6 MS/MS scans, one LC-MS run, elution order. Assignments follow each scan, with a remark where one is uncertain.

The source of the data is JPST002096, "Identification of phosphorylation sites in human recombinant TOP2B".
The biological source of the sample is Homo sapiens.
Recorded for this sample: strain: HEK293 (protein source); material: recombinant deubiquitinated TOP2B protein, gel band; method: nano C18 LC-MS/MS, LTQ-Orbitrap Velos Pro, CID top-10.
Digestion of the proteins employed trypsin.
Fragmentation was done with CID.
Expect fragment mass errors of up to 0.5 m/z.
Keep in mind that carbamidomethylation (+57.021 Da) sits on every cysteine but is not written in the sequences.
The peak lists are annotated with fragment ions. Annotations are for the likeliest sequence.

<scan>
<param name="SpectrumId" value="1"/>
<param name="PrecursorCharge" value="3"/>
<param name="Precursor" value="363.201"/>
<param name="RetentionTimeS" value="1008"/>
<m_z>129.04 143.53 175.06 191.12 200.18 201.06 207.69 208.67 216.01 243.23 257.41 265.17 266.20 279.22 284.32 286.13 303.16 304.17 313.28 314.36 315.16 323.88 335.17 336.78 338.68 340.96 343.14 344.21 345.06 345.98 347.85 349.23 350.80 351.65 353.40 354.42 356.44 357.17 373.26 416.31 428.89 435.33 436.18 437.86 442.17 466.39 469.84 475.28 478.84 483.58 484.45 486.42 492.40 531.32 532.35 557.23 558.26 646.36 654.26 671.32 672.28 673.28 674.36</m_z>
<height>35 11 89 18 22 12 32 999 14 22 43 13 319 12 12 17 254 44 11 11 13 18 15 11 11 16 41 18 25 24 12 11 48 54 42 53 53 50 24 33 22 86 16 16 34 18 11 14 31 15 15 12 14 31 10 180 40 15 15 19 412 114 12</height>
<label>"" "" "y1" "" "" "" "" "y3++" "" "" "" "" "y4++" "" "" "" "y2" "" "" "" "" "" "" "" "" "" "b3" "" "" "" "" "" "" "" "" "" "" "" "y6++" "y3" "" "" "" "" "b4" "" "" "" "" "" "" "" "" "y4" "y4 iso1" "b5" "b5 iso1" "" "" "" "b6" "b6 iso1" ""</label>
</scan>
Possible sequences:
1. GREVN(deam)DLKR (confidence 99%)
Cleavages seen: 6 of 8 | Protein match: DNA topoisomerase 2-beta (TOP2B, Q02880)

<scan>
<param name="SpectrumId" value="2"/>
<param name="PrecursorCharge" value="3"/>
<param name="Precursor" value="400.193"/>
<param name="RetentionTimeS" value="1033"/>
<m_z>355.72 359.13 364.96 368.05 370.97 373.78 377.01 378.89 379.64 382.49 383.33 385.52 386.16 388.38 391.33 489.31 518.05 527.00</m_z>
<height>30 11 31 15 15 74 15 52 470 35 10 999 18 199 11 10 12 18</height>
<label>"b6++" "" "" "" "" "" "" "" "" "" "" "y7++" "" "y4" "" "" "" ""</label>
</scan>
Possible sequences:
1. KKGDLDTAAVK, carrying an iron(III) ion in place of three protons (+52.911 Da) at an undetermined site (confidence 40%)

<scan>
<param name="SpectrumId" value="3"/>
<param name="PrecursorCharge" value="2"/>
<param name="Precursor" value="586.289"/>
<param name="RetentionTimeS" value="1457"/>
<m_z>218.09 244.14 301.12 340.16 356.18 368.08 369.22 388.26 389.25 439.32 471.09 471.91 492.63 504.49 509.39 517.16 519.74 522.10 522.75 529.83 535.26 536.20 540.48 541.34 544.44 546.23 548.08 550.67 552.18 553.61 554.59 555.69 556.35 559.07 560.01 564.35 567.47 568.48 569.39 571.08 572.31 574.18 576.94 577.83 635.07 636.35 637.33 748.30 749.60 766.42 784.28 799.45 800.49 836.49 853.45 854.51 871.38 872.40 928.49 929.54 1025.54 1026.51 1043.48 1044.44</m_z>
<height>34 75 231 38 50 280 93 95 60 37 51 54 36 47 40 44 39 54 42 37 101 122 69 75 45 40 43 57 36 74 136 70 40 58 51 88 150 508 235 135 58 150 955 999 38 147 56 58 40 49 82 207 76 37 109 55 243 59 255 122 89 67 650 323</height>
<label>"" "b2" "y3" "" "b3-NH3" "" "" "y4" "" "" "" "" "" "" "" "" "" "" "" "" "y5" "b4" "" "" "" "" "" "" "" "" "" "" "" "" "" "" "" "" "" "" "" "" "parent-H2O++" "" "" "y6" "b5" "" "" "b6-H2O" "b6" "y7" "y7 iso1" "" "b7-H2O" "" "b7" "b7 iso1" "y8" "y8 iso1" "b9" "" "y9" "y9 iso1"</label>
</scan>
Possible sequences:
1. KDEYTFSPGK (confidence 99%)
Cleavages seen: 8 of 9 | Protein match: DNA topoisomerase 2-beta (TOP2B, Q02880)

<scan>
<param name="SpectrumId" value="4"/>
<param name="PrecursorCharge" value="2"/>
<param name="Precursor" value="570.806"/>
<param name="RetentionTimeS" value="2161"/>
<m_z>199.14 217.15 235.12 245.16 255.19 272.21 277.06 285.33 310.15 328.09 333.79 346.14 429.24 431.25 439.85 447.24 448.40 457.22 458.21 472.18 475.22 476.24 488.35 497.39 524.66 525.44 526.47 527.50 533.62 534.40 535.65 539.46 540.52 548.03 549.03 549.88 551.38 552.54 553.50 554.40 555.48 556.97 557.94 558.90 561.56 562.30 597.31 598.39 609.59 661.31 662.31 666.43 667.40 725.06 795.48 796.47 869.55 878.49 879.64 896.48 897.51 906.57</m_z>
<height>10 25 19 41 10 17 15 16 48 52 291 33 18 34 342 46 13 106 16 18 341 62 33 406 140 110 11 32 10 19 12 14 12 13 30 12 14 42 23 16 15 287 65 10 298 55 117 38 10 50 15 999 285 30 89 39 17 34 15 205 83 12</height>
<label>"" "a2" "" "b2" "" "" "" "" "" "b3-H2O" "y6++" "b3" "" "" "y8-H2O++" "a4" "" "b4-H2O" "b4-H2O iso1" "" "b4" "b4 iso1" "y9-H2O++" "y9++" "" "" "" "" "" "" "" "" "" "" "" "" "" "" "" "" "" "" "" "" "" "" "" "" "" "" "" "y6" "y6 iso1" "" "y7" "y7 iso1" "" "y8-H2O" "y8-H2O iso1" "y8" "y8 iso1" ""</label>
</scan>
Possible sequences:
1. FPTEPPSLPR (confidence 99%)
Cleavages seen: 4 of 9 | Protein match: DNA topoisomerase 2-beta (TOP2B, Q02880)

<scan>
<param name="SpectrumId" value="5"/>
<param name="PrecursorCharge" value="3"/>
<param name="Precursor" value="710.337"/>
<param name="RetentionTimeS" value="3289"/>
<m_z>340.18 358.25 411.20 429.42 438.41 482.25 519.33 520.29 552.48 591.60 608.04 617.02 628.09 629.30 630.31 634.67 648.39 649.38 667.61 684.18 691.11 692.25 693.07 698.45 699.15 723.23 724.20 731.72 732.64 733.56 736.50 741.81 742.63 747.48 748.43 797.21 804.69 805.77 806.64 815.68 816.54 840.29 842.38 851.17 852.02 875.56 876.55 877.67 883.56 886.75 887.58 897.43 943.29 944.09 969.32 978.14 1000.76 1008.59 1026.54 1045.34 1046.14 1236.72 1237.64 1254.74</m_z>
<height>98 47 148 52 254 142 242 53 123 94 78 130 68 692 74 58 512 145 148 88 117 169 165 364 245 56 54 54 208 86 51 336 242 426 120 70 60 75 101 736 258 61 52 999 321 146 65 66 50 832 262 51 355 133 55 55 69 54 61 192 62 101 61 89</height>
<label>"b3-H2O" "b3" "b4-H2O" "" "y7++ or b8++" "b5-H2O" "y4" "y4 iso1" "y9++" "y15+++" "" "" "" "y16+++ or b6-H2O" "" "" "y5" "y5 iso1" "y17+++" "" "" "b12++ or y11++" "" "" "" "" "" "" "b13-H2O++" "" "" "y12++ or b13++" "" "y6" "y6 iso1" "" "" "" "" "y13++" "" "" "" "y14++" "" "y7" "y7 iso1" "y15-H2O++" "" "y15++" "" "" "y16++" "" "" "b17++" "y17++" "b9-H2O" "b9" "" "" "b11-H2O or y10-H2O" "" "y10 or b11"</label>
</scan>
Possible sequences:
1. EDLAAFVEELDKVESQER + a sodium ion in place of a proton (+21.982 Da) (site open) (confidence 90%)
Protein match: DNA topoisomerase 2-beta (TOP2B, Q02880)

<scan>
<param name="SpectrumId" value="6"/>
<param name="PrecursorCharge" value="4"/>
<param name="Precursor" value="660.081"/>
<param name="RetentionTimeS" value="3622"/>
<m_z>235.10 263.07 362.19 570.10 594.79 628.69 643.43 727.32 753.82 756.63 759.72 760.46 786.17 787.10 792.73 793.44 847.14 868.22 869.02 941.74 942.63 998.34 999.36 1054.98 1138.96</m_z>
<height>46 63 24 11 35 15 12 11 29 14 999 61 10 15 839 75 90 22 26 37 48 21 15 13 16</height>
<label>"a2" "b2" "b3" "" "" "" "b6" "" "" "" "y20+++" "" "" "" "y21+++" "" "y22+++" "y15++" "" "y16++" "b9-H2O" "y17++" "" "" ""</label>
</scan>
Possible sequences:
1. VYVPALIFGQLLTSSNYDDDEKK, carrying a sodium ion in place of a proton (+21.982 Da) at an undetermined site (confidence 40%)